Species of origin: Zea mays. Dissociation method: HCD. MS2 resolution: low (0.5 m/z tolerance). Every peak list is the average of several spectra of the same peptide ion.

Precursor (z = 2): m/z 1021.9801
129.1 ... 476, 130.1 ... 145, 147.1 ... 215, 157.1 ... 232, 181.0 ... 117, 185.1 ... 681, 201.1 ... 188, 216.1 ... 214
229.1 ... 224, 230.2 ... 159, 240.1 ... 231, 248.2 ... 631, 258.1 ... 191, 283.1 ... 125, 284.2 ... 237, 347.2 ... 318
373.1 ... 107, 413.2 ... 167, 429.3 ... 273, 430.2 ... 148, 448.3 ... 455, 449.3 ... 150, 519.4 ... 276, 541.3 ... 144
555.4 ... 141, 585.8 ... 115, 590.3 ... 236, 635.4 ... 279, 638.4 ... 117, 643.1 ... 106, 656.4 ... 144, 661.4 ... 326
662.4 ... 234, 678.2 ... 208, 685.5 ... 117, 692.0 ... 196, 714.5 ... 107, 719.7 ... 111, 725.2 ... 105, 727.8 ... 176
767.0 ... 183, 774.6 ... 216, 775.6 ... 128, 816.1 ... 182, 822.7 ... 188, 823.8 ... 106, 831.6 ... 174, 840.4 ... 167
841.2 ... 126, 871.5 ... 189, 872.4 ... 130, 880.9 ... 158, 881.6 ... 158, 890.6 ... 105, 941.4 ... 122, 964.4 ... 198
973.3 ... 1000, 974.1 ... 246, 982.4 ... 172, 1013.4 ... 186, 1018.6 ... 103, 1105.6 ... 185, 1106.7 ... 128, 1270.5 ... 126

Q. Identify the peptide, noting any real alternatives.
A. ALVEKDS[Phospho]DSEDLAAATVTK (confidence 95%)

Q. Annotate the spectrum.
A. 129.1 (y1-H2O+), 147.1 (y1+), 157.1 (a2+), 185.1 (b2+), 248.2 (y2+), 284.2 (b3+), 347.2 (y3+), 413.2 (b4+), 448.3 (y4+), 449.3 (y4+ M+1), 519.4 (y5+), 541.3 (b5+), 590.3 (y6+), 635.4 (b11++), 656.4 (b6+), 661.4 (y7+), 767.0 (y15-H3PO4++), 774.6 (y8+), 775.6 (y8+ M+1), 816.1 (y15++), 840.4 (b8-H3PO4+), 871.5 (y16-H2O++ or y9-H2O+), 973.3 (parent-H3PO4++), 1018.6 (y10+), 1105.6 (y11+), 1106.7 (y11+ M+1)

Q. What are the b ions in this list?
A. b2, b3, b4, b5, b6 and b11.

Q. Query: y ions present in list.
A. y1, y2, y3, y4, y5, y6, y7, y8, y10, y11 and y15.